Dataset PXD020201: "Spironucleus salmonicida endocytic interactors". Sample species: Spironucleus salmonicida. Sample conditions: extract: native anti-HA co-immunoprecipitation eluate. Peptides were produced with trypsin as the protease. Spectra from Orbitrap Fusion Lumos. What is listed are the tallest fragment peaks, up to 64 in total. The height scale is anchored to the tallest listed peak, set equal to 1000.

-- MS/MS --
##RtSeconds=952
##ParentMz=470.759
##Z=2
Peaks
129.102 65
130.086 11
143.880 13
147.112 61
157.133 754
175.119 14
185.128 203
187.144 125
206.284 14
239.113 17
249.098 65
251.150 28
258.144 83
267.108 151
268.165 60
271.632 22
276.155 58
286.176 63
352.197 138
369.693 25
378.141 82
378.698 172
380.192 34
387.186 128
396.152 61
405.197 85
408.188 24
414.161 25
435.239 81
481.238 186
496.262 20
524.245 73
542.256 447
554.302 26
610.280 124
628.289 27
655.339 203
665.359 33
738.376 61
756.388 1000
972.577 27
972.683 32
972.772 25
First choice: AITLHEEK (confidence 99%)
Chemical formula: C41H69N11O14
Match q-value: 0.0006
Measured neutral mass: 939.503 Da
What each peak is: 129.102 y1-H2O, 130.086 y1-NH3, 147.112 y1, 157.133 a2, 185.128 b2, 239.113 internal HE-CO, 249.098 internal HE-H2O, 251.150 internal LH, 258.144 y2-H2O, 267.108 internal HE, 268.165 b3-H2O, 271.632 y4 2+, 276.155 y2, 286.176 b3, 352.197 internal TLH, 369.693 y6-H2O 2+, 378.141 internal HEE-H2O, 378.698 y6 2+, 380.192 internal LHE, 387.186 y3-H2O, 396.152 internal HEE, 405.197 y3, 435.239 y7 2+, 481.238 internal TLHE, 524.245 y4-H2O, 542.256 y4, 655.339 y5, 665.359 b6, 738.376 y6-H2O, 756.388 y6